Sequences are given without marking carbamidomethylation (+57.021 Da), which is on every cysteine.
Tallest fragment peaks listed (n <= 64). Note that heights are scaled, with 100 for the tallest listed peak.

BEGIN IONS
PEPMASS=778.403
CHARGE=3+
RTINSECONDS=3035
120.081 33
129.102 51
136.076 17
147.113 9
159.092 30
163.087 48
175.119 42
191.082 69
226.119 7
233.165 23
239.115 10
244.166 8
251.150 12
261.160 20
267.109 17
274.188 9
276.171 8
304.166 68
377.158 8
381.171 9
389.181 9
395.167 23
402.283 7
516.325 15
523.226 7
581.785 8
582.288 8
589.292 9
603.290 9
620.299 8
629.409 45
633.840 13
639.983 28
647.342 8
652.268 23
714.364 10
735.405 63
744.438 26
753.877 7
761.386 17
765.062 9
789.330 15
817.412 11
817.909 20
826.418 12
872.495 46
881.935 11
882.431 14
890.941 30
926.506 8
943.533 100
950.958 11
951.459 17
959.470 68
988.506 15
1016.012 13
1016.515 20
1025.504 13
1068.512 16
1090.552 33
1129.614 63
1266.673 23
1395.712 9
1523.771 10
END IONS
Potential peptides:
#1 (+42.01)-FLIHEQQEHWAQDLNKVR - 0.99
Modifications: acetylation on the N-terminus
Elemental formula: C105H157N31O30
Calculated mass: 2332.1713 Da
Bond coverage: 16 of 17
Protein: 1-phosphatidylinositol 4,5-bisphosphate phosphodiesterase gamma-2 (PLCG2, P16885)
Species: Homo sapiens
Residues whose order the peaks leave open: F1-L2
Fragment assignments:
120.081  imm. F
159.092  imm. W
175.119  y1
239.115  internal HE-CO
251.150  internal IH
267.109  internal HE
274.188  y2
377.158  internal HEQ-H2O
395.167  internal HEQ
402.283  y3
516.325  y4
523.226  internal HEQQ
629.409  y5
633.840  y10++
639.983  y15+++
744.438  y6
753.877  y12-NH3++
817.412  y13-H2O++
817.909  y13-NH3++
826.418  y13++
872.495  y7
881.935  y14-H2O++
882.431  y14-NH3++
890.941  y14++
926.506  y8-NH3
943.533  y8
950.958  y15-NH3++
951.459  y15-NH3++ iso1
959.470  y15++
1016.012  y16++
1016.515  y16++ iso1
1129.614  y9
1266.673  y10
1395.712  y11
1523.771  y12

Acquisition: The specimen is from Homo sapiens. Conditions of this sample: clinical group: histologically normal; time: adult; material: natural killer cells; extract: basic reversed-phase peptide fractionation; method: basic reversed-phase fractionation, LTQ Orbitrap Elite; fraction: 16. Peptides were generated by digestion with trypsin. Fragment ions were generated by HCD.